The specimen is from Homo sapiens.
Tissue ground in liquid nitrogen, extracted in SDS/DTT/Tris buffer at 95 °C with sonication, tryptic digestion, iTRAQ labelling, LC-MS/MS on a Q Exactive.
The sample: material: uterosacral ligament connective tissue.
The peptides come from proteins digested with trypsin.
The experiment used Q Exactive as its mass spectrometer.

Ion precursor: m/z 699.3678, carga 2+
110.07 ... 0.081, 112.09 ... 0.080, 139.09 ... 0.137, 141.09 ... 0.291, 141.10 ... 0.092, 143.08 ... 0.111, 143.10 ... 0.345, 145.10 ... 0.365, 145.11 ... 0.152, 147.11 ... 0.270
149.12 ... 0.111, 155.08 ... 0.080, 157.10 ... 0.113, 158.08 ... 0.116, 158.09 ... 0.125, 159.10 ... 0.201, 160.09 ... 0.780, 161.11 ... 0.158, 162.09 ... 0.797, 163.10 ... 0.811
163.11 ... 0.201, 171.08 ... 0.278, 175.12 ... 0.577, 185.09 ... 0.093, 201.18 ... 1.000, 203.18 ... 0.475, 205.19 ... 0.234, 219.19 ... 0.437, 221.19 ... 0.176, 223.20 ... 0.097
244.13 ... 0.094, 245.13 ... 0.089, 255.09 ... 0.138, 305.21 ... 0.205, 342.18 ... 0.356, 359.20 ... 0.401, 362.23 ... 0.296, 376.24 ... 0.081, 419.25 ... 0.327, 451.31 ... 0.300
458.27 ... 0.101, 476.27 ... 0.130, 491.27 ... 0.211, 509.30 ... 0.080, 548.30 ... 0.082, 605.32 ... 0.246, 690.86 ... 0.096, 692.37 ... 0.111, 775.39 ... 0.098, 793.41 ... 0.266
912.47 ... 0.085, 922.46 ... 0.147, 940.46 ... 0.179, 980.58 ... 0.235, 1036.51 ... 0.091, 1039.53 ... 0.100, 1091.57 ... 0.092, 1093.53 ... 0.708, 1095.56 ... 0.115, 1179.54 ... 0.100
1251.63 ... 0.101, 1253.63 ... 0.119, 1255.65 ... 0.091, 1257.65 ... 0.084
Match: [iTRAQ8plex]-GNETSFVPSR
Posterior probability: 0.99
Close rivals: none found
Chemical formula: C53[13C]7H96N17[15N]O20
Precursor error: -3.1 ppm
Matched intensity: 24%
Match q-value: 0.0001
Protein match: Myosin-11 (MYH11, P35749)
Protein positions: 1931-1940
Taxon: Homo sapiens
Neutral mass: 1396.721 Da
Order not fixed by the main ion series: P8-S9
Explained peaks:
110.07 ... 0.081 "none", 112.09 ... 0.080 "imm. R-NH3", 139.09 ... 0.137 "none", 141.09 ... 0.291 "none", 141.10 ... 0.092 "none", 143.08 ... 0.111 "none", 143.10 ... 0.345 "none", 145.10 ... 0.365 "none", 145.11 ... 0.152 "none", 147.11 ... 0.270 "none"
149.12 ... 0.111 "none", 155.08 ... 0.080 "none", 157.10 ... 0.113 "none", 158.08 ... 0.116 "none", 158.09 ... 0.125 "y1-NH3", 159.10 ... 0.201 "none", 160.09 ... 0.780 "none", 161.11 ... 0.158 "none", 162.09 ... 0.797 "none", 163.10 ... 0.811 "none"
163.11 ... 0.201 "none", 171.08 ... 0.278 "none", 175.12 ... 0.577 "y1", 185.09 ... 0.093 "none", 201.18 ... 1.000 "none", 203.18 ... 0.475 "none", 205.19 ... 0.234 "none", 219.19 ... 0.437 "none", 221.19 ... 0.176 "none", 223.20 ... 0.097 "none"
244.13 ... 0.094 "none", 245.13 ... 0.089 "y2-NH3", 255.09 ... 0.138 "none", 305.21 ... 0.205 "none", 342.18 ... 0.356 "y3-NH3", 359.20 ... 0.401 "y3", 362.23 ... 0.296 "b1", 376.24 ... 0.081 "none", 419.25 ... 0.327 "none", 451.31 ... 0.300 "none"
458.27 ... 0.101 "y4", 476.27 ... 0.130 "b2", 491.27 ... 0.211 "none", 509.30 ... 0.080 "none", 548.30 ... 0.082 "none", 605.32 ... 0.246 "b3", 690.86 ... 0.096 "parent-NH3 2+", 692.37 ... 0.111 "y6", 775.39 ... 0.098 "b5-H2O", 793.41 ... 0.266 "b5"
912.47 ... 0.085 "a6", 922.46 ... 0.147 "y8", 940.46 ... 0.179 "b6", 980.58 ... 0.235 "none", 1036.51 ... 0.091 "y9", 1039.53 ... 0.100 "b7", 1091.57 ... 0.092 "none", 1093.53 ... 0.708 "none", 1095.56 ... 0.115 "none", 1179.54 ... 0.100 "none"
1251.63 ... 0.101 "none", 1253.63 ... 0.119 "none", 1255.65 ... 0.091 "none", 1257.65 ... 0.084 "none"